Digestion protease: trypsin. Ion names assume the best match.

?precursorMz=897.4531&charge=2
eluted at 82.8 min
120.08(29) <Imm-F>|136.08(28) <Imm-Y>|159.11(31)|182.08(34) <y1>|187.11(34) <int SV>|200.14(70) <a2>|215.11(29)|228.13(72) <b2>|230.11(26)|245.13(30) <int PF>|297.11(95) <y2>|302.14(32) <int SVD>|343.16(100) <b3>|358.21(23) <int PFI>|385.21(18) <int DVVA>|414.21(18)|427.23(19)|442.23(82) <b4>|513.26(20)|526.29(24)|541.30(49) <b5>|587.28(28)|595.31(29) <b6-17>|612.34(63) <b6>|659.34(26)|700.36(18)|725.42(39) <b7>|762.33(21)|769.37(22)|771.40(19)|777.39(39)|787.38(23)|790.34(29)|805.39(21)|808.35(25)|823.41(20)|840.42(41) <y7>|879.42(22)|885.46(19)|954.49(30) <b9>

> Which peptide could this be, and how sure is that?
NIDVVAINDPFISVDY 0.99

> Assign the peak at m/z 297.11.
The ion y2 accounts for m/z 297.11: the last 2 residues (DY), charge 1+.

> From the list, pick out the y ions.
y1, y2 and y7.

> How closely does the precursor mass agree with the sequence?
theoretical_mz=897.4514; error=+1.8 ppm.